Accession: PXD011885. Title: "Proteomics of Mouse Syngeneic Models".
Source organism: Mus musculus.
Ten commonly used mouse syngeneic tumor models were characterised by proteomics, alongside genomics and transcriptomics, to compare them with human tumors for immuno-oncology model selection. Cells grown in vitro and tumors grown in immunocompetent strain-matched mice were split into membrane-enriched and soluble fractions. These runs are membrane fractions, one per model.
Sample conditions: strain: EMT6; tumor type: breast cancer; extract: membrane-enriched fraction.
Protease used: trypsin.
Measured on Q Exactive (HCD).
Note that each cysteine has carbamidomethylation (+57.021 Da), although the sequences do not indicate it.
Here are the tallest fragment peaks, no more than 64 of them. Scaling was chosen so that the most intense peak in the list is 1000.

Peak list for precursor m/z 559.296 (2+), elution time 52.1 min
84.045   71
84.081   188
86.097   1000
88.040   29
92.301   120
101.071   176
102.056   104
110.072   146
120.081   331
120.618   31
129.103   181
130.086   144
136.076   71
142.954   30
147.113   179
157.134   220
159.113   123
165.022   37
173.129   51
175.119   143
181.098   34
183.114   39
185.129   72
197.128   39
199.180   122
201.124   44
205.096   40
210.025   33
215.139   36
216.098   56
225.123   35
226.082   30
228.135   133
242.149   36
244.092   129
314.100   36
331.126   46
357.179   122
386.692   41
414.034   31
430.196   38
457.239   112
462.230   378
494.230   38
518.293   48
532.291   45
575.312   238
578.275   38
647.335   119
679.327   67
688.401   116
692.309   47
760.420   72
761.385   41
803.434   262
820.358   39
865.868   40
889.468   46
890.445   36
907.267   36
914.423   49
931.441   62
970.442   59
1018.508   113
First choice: VSQDLIGTER (0.99)
Mods: none | Elemental formula: C46H80N14O18 | Calculated mass: 1116.5775 Da | Matched intensity: 46% | Protein match: Inhibitor of nuclear factor kappa-B kinase-interacting protein (Ikbip, Q9DBZ1) | Organism: Mus musculus | Order taken from the database: S2-Q3, G7-E9
Fragment ions: immonium E-H2O 84.045, immonium L/I 86.097, immonium D 88.040, immonium Q 101.071, immonium E 102.056, a2 159.113, y1 175.119, SQD internal 331.126, QDL internal 357.179, b4 430.196, y8-H2O++ 457.239, y4 462.230, y5 575.312, y6 688.401, y7 803.434, y9 1018.508